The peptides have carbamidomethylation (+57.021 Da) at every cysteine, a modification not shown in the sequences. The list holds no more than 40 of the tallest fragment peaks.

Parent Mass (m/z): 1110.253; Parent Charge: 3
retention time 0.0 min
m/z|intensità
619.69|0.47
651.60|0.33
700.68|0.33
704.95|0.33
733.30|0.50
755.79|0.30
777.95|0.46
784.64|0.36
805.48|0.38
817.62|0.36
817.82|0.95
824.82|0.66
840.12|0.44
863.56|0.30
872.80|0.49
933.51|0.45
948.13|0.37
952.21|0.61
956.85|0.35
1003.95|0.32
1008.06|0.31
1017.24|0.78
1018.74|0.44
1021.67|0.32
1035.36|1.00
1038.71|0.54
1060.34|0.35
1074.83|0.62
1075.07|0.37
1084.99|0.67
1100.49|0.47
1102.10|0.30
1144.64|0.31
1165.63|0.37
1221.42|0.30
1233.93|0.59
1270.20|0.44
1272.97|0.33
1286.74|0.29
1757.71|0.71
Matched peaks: nothing assigned
Proposed sequence: SLYTANPLPVATTGVDLDVTLPGEGGKDRPFK [35%]; ASLDR(+10.01)PFTDLESAFYSIVGLSSLGVQVPDVK(+8.01) [15%]; none of these [50%]
More than one peptide fits the precursor and some of the fragments.

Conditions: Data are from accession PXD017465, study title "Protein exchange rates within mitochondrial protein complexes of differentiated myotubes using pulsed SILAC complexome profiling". The sample derives from Mus musculus. Experimental condition: strain: C2C12; material: differentiated myotubes, mitochondrial fraction; treatment: pulsed SILAC heavy arginine and lysine; time: 7 hours labelling. The proteins underwent trypsin digestion. Mass spectrometer: Q Exactive. Fragmentation method: HCD.